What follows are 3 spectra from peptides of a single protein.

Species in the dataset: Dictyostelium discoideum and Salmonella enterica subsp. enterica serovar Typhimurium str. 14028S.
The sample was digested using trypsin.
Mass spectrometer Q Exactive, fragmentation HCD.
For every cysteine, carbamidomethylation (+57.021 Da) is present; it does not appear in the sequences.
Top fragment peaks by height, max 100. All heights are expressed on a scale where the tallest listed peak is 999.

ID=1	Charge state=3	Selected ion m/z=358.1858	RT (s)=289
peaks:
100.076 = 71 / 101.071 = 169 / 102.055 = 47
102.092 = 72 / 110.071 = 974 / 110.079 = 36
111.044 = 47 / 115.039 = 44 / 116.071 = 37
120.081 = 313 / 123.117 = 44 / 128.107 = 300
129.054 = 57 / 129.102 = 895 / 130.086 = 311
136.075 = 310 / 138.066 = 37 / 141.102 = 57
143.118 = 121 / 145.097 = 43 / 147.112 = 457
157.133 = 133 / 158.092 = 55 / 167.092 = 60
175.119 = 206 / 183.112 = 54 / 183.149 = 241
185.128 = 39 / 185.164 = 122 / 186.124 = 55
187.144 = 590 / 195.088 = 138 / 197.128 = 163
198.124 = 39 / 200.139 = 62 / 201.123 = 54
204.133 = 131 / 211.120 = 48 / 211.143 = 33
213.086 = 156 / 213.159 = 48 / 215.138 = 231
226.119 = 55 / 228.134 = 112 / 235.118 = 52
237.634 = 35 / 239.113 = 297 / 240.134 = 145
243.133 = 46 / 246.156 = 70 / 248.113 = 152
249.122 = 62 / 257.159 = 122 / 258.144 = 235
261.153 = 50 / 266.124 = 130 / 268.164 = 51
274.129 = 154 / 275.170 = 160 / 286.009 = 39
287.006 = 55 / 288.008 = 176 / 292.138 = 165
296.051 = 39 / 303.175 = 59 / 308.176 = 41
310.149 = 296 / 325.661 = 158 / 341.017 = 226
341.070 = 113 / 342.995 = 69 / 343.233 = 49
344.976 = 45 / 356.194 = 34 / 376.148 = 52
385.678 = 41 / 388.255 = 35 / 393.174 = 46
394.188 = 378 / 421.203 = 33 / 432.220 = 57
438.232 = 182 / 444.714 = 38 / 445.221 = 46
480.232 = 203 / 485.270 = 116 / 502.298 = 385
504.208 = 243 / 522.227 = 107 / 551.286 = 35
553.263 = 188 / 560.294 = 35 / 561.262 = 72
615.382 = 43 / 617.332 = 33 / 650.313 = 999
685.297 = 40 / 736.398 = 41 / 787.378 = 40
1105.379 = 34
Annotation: {"147.112": "y1", "275.170": "y2", "438.232": "y3", "553.263": "y4", "650.313": "y5", "325.661": "y5++", "787.378": "y6", "394.188": "y6++", "444.714": "y7++", "480.232": "y8++", "185.128": "b2", "129.102": "y1-H2O", "130.086": "y1-NH3", "257.159": "y2-H2O", "258.144": "y2-NH3", "421.203": "y3-NH3", "385.678": "y6-NH3++", "268.164": "b3-H2O", "157.133": "a2", "292.138": "ATH-H2O internal", "310.149": "ATH internal", "376.148": "PDY internal", "504.208": "PDYQ internal", "101.071": "imm(Q)", "110.071": "imm(H)", "136.075": "imm(Y)"}
Assignment: IATHPDYQK, 0.99

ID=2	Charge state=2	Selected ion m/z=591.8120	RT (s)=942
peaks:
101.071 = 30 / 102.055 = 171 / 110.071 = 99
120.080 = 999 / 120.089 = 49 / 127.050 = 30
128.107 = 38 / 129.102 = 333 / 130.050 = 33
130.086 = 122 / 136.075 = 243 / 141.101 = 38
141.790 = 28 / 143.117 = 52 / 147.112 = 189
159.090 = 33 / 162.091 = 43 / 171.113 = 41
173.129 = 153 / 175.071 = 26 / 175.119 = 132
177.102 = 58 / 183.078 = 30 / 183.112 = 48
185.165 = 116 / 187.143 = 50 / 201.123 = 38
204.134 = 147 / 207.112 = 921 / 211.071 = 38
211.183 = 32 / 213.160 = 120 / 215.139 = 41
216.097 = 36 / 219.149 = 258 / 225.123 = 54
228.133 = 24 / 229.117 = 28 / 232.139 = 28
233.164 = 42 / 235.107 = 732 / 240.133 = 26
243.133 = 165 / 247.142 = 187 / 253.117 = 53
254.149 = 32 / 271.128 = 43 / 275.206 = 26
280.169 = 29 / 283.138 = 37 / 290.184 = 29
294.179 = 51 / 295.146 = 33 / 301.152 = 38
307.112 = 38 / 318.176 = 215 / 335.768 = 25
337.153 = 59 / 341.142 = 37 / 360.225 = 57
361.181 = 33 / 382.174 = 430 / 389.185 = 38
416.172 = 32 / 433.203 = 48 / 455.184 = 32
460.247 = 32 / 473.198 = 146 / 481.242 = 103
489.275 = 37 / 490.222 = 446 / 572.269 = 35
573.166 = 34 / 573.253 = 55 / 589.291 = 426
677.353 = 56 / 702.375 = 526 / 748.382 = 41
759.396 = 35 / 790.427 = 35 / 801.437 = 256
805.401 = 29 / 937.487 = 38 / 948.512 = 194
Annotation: {"147.112": "y1", "204.134": "y2", "318.176": "y3", "433.203": "y4", "490.222": "y5", "589.291": "y6", "295.146": "y6++", "702.375": "y7", "801.437": "y8", "948.512": "y9", "235.107": "b2", "382.174": "b3", "481.242": "b4", "129.102": "y1-H2O", "130.086": "y1-NH3", "301.152": "y3-NH3", "416.172": "y4-NH3", "473.198": "y5-NH3", "572.269": "y6-NH3", "207.112": "a2", "185.165": "VI-CO internal", "213.160": "VI internal", "219.149": "FV-CO internal", "247.142": "FV internal", "360.225": "FVI internal", "120.080": "imm(F)"}
Assignment: SFFVIVGDNGK, 0.99

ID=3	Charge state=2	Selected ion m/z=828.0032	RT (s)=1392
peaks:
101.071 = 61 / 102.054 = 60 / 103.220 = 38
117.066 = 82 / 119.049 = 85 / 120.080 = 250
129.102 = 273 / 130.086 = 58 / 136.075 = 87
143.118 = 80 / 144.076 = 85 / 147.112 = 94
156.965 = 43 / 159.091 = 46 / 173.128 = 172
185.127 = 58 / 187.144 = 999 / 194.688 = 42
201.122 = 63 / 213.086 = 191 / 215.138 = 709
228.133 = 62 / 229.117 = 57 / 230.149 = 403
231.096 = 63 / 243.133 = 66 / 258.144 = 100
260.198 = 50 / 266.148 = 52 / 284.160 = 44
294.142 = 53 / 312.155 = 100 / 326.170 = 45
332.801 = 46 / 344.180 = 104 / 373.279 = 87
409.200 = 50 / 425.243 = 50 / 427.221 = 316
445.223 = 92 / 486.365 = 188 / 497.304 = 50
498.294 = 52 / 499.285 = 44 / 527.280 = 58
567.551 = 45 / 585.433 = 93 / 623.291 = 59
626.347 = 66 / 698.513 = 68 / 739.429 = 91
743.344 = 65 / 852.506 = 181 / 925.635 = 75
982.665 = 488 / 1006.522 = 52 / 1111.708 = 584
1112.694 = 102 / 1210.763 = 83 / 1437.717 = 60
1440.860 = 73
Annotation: {"147.112": "y1", "260.198": "y2", "373.279": "y3", "486.365": "y4", "585.433": "y5", "698.513": "y6", "925.635": "y9", "982.665": "y10", "1111.708": "y11", "1210.763": "y12", "1440.860": "y14", "215.138": "b2", "344.180": "b3", "445.223": "b4", "129.102": "y1-H2O", "130.086": "y1-NH3", "326.170": "b3-H2O", "427.221": "b4-H2O", "187.144": "a2", "173.128": "TV-CO internal", "201.122": "TV internal", "213.086": "ET-H2O internal", "228.133": "GGL internal", "229.117": "VE internal", "231.096": "ET internal", "243.133": "IE internal", "102.054": "imm(E)"}
Assignment: TIETVEGGGLIVLLLK, 0.99

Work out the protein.
RNA cytidine acetyltransferase (nat10, Q55EJ3, Dictyostelium discoideum).

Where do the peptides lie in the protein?
SFFVIVGDNGK (24-34), TIETVEGGGLIVLLLK (137-152), IATHPDYQK (621-629).

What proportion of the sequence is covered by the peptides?
The sequence coverage is 36 of 1057 residues, equal to 3%.